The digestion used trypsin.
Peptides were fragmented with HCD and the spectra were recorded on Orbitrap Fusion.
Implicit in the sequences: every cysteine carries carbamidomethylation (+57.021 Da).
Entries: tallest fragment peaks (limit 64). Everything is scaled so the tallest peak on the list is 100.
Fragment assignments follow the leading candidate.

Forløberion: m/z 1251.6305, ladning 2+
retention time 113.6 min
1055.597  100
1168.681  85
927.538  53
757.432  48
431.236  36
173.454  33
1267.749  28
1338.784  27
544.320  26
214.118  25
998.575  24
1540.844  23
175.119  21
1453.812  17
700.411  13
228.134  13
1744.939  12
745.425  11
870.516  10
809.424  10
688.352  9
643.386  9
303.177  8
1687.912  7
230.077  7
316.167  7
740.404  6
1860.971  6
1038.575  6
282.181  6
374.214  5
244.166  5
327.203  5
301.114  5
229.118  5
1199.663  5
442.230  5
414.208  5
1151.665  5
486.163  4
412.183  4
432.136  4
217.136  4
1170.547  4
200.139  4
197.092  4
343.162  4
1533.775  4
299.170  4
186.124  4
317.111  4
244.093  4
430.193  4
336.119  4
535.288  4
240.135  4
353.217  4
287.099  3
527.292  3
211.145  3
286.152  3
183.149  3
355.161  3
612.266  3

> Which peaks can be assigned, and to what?
175.12 [y1 +R], 303.18 [y2 +Q], 374.21 [y3 +A], 431.24 [y4 +G], 544.32 [y5 +L], 643.39 [y6 +V], 700.41 [y7 +G], 757.43 [y8 +G], 870.52 [y9 +I], 927.54 [y10 +G], 998.58 [y11 +A], 1055.60 [y12 +G], 1168.68 [y13 +L], 1267.75 [y14 +V], 1338.78 [y15 +A], 1453.81 [y16 +D], 1540.84 [y17 +S], 1687.91 [y18 +F], 1744.94 [y19 +G], 214.12 [b2 +VN], 327.20 [b3 +L], 442.23 [b4 +D], 286.15 [y2-NH3], 414.21 [y4-NH3], 527.29 [y5-NH3], 740.40 [y8-NH3], 1038.58 [y12-NH3], 197.09 [b2-NH3], 186.12 [a2], 200.14 [internal NL-CO], 228.13 [internal NL], 229.12 [internal LD], 230.08 [internal DN], 287.10 [internal DNG], 299.17 [internal LGAG], 317.11 [internal SDN], 343.16 [internal NLD], 430.19 [internal NLDS], 432.14 [internal DSDN]

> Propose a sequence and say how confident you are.
VNLDSDNGFSDAVLGAGIGGVLGAQR, probability 0.99

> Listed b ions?
b2, b3 and b4.

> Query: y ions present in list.
y1, y2, y3, y4, y5, y6, y7, y8, y9, y10, y11, y12, y13, y14, y15, y16, y17, y18 and y19.

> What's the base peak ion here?
m/z 1055.597 = y12; the last 12 residues (GAGIGGVLGAQR), charge 1+.